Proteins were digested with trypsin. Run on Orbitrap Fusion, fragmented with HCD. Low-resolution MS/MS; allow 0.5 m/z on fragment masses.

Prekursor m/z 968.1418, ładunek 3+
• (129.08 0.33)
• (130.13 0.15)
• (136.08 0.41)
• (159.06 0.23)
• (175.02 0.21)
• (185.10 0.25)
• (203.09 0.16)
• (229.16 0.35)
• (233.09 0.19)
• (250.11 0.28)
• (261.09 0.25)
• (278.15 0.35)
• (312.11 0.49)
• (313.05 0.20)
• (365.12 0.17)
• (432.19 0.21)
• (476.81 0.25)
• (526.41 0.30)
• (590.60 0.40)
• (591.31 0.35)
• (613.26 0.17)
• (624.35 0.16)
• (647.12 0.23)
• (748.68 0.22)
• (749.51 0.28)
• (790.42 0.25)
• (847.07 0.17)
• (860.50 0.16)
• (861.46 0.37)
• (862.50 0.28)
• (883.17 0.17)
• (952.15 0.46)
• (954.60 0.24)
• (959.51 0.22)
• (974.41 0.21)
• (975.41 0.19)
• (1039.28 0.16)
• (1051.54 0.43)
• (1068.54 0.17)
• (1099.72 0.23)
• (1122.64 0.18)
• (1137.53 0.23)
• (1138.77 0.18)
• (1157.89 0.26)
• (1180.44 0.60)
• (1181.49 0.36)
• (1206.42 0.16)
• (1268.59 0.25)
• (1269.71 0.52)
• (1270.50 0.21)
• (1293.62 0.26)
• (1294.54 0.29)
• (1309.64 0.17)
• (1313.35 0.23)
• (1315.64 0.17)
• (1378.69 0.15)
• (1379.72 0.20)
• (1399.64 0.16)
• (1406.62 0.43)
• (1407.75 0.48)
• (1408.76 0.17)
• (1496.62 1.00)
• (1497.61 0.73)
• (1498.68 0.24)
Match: DRPMAVN[Ammonia-loss]GQVEILPMMYLALSYDHR (leaning, 65%)
Observed mass: 2901.404 Da
Interpreted peaks:
1496.62	y12+
1497.61	y12+ iso1
1180.44	b11+
312.11	y2+
952.15	b9+
1406.62	b13+
1051.54	b10+
136.08	imm Y
590.60	b11++ or y4+
861.46	y7+
1181.49	b11+ iso1
526.41	b10++
1293.62	b12+
1268.59	y10+
476.81	b9++
790.42	y6+
185.10	b3++
1137.53	y9+
647.12	b12++
748.68	y12++
974.41	y8+
175.02	y1+
1068.54	y18++
1399.64	y11+